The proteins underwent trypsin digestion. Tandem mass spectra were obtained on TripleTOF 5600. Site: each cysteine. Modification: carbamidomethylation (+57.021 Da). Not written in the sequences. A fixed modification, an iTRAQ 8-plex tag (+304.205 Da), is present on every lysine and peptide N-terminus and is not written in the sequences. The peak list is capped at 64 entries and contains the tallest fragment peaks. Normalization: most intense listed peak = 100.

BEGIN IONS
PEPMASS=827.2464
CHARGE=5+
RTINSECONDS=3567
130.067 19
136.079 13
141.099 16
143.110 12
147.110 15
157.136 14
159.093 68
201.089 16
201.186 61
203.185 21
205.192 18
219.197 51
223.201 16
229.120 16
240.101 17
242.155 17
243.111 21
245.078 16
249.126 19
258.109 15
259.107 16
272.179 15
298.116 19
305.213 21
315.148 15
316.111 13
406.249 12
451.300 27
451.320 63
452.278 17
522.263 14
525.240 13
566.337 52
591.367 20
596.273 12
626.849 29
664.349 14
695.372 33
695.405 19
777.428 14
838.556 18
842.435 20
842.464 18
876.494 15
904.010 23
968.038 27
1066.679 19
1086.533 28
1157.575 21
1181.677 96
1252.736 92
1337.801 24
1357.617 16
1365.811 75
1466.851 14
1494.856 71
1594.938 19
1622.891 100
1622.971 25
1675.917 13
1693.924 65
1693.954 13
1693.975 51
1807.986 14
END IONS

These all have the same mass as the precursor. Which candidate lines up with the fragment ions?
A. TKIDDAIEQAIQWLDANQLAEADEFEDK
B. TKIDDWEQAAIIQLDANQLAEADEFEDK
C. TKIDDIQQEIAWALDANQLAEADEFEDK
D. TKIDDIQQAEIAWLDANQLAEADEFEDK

Candidate A.

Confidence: 99%
Matched peaks:
451.320  y1 +K
566.337  y2 +D
842.464  y4 +FE
1086.533  y6 +DE
1157.575  y7 +A
1357.617  y9 +AE
838.556  b2 +TK
1066.679  b4 +ID
1181.677  b5 +D
1252.736  b6 +A
1365.811  b7 +I
1494.856  b8 +E
1622.891  b9 +Q
1693.954  b10 +A
904.010  b11^2+ +I
968.038  b12^2+ +Q
1675.917  b10-H2O
1466.851  a8
245.078  int DE
258.109  int EQ
316.111  int EAD
159.093  imm W
305.213  cleaved tag